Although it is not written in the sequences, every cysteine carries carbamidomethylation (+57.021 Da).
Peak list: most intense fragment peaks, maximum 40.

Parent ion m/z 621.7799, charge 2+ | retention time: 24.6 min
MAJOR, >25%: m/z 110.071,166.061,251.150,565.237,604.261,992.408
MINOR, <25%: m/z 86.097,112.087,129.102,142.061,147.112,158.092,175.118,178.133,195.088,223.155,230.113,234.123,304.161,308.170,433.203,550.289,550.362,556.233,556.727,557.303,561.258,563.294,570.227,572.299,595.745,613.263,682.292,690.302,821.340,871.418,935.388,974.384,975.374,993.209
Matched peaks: 175.118 (y1), 304.161 (y2), 433.203 (y3), 561.258 (y4), 690.302 (y5), 821.340 (y6), 935.388 (y7), 992.408 (y8), 565.237 (y9++), 251.150 (b2), 308.170 (b3), 682.292 (b6), 158.092 (y1-NH3), 975.374 (y8-NH3), 556.233 (y9-H2O++), 556.727 (y9-NH3++), 223.155 (a2), 613.263 (prec-NH3++), 195.088 (int HG), 86.097 (imm. L/I), 110.071 (imm. H), 112.087 (imm. R-NH3)
Peptide call: LHGNMEQEER [confident, 99%]
PTMs: none | Theoretical neutral mass: 1241.5459 Da | Intensity explained: 70% | Bond coverage: 9 of 9 | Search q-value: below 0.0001 | Protein match: ATP-dependent DNA helicase DDX31 (Ddx31, Q6NZQ2) | Neutral mass: 1241.545 Da | Residues whose order the peaks leave open: none

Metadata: The sample was obtained from Mus musculus. Enzyme: trypsin. Instrument = Q Exactive Plus.